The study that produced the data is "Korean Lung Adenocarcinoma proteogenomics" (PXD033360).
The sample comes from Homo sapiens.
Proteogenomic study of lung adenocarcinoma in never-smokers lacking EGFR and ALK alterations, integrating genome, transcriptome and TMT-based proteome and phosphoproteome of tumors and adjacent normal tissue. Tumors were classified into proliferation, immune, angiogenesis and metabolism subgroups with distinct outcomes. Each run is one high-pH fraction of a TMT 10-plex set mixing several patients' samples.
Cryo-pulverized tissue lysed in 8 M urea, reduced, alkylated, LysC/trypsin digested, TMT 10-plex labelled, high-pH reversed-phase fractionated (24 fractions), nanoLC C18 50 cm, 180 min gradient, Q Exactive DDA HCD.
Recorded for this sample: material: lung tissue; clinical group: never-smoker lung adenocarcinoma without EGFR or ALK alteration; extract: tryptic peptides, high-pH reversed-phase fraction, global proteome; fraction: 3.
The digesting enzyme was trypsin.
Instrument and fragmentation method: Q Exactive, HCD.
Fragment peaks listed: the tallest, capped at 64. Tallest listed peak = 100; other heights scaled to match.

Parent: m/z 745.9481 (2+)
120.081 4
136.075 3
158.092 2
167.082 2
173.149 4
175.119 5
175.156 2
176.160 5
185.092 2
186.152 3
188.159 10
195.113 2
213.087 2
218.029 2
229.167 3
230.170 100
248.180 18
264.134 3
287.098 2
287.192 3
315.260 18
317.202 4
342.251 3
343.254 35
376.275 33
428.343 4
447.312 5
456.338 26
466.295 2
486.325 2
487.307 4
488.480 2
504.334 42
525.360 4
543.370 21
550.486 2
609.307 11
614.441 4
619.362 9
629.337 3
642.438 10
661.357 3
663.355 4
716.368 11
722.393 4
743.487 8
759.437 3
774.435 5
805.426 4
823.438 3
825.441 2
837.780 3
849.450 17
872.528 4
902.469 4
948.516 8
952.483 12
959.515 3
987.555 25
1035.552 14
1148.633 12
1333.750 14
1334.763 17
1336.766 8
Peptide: (+229.16)-LLSVTEDQK(+229.16)
Chance of being right: 99%
Modifications: a TMT 6/10/11-plex tag on the N-terminus and a TMT 6/10/11-plex tag on K9; Theoretical neutral mass: 1489.8758 Da; Error: +4.0 ppm; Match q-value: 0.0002; Source protein: Focadhesin (FOCAD, Q5VW36); Protein positions: 335-343; Taxon: Homo sapiens; Observed mass: 1489.882 Da; Stretches of unproven order: none
Matched peaks: whole tag (230.170) | y2 (504.334) | b1 (343.254) | y1 (376.275) | b2 (456.338) | b7 (987.555) | b3 (543.370) | a1 (315.260) | y5 (849.450) | y7 (1035.552) | y8 (1148.633) | b4 (642.438) | y3 (619.362) | b5 (743.487) | y6 (948.516) | y2-NH3 (487.307) | b3-H2O (525.360) | a2 (428.343) | b6 (872.528) | a4 (614.441) | y2-H2O (486.325)